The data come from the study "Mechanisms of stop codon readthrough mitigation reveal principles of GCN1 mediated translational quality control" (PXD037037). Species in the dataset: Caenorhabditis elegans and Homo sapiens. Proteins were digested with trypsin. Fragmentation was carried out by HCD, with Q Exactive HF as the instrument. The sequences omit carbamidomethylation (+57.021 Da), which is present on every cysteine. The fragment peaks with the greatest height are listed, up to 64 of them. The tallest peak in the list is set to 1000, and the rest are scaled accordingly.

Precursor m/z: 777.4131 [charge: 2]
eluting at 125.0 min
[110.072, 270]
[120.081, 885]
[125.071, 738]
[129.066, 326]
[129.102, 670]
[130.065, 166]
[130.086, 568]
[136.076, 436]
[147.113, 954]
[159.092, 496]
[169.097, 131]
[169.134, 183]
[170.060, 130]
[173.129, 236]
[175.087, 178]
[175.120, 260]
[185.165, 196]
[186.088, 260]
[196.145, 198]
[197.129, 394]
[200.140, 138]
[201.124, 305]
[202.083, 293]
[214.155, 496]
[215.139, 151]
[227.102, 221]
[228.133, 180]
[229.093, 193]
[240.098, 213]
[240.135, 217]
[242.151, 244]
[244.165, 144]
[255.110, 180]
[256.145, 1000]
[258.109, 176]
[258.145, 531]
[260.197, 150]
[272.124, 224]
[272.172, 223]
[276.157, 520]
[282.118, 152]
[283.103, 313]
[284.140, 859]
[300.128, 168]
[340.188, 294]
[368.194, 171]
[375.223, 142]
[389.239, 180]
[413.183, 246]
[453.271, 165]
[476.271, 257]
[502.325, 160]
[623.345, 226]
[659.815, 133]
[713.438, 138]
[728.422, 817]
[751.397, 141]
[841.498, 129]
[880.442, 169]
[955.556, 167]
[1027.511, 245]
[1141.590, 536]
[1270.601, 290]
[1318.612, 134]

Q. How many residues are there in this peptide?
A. 15 residues long.

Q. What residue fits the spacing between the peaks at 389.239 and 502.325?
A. The match is leucine or isoleucine (L/I): gap 113.086, residue mass 113.084.

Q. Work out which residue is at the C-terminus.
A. Lysine, K.

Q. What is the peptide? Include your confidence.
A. ANGGLGENLPELIEK
Match confidence: 0.99

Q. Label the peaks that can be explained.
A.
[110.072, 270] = unknown
[120.081, 885] = unknown
[125.071, 738] = unknown
[129.066, 326] = unknown
[129.102, 670] = y1-18
[130.065, 166] = unknown
[130.086, 568] = y1-17
[136.076, 436] = unknown
[147.113, 954] = y1
[159.092, 496] = unknown
[169.097, 131] = unknown
[169.134, 183] = unknown
[170.060, 130] = unknown
[173.129, 236] = unknown
[175.087, 178] = unknown
[175.120, 260] = unknown
[185.165, 196] = unknown
[186.088, 260] = b2
[196.145, 198] = unknown
[197.129, 394] = unknown
[200.140, 138] = unknown
[201.124, 305] = unknown
[202.083, 293] = unknown
[214.155, 496] = unknown
[215.139, 151] = unknown
[227.102, 221] = unknown
[228.133, 180] = internal GGL
[229.093, 193] = internal NGG
[240.098, 213] = unknown
[240.135, 217] = unknown
[242.151, 244] = unknown
[244.165, 144] = unknown
[255.110, 180] = unknown
[256.145, 1000] = unknown
[258.109, 176] = unknown
[258.145, 531] = y2-18
[260.197, 150] = unknown
[272.124, 224] = unknown
[272.172, 223] = unknown
[276.157, 520] = y2
[282.118, 152] = b4-18
[283.103, 313] = b4-17
[284.140, 859] = unknown
[300.128, 168] = b4
[340.188, 294] = internal LPE
[368.194, 171] = unknown
[375.223, 142] = unknown
[389.239, 180] = y3
[413.183, 246] = unknown
[453.271, 165] = internal LPEL
[476.271, 257] = unknown
[502.325, 160] = y4
[623.345, 226] = unknown
[659.815, 133] = unknown
[713.438, 138] = unknown
[728.422, 817] = y6
[751.397, 141] = unknown
[841.498, 129] = y7
[880.442, 169] = unknown
[955.556, 167] = y8
[1027.511, 245] = unknown
[1141.590, 536] = unknown
[1270.601, 290] = unknown
[1318.612, 134] = unknown

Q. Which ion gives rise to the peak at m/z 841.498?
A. Assignment for m/z 841.498: y7, i.e. the last 7 residues (LPELIEK), charge 1+.